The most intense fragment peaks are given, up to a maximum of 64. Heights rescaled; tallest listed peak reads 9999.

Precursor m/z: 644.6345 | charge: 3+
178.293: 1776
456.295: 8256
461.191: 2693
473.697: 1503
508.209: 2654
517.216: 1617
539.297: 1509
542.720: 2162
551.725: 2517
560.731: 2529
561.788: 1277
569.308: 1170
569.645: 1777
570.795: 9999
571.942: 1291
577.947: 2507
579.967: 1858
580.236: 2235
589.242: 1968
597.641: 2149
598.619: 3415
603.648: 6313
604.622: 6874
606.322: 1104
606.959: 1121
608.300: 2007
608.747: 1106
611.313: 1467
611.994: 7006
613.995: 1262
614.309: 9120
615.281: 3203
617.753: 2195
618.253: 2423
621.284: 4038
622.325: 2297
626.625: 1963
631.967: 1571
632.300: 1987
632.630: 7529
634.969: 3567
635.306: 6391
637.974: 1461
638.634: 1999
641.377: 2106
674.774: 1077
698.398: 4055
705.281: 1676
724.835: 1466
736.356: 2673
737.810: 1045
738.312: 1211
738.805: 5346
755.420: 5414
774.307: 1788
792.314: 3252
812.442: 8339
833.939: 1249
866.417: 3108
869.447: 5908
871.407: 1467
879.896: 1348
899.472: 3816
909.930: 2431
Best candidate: (fo)-SHHAPM(ox)SPGSSGGGGQPLAR
Confidence: 0.40
Other possibilities: S(fo)HHAPM(ox)SPGSSGGGGQPLAR, 0.20
The site of the modification is ambiguous.
Precursor neutral mass: 1930.882 Da
Ion assignments under the best match:
m/z 456.295: y4
m/z 641.377: y6
m/z 698.398: y7
m/z 755.420: y8
m/z 812.442: y9
m/z 899.472: y10
m/z 570.795: y13++
m/z 614.309: y14++
m/z 736.356: y16++
m/z 461.191: b4
m/z 705.281: b6
m/z 792.314: b7
m/z 473.697: b9++
m/z 517.216: b10++
m/z 560.731: b11++
m/z 589.242: b12++
m/z 617.753: b13++
m/z 674.774: b15++
m/z 738.805: b16++
m/z 561.788: y13-H2O++
m/z 774.307: b7-H2O
m/z 508.209: b10-H2O++
m/z 551.725: b11-H2O++
m/z 580.236: b12-H2O++
m/z 608.747: b13-H2O++
m/z 638.634: precursor-H2O+++
m/z 618.253: b13++ isotope

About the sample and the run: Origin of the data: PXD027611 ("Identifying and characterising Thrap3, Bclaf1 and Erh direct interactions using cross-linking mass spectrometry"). Sample source (organism): Mus musculus. Sample conditions: strain: mouse embryonic stem cells; material: nuclear extract; treatment: DSSO cross-linking; extract: anti-ARID1A immunoprecipitation, high-pH reversed-phase fractionated. Enzyme: trypsin. These are CID spectra acquired on Orbitrap Fusion Lumos.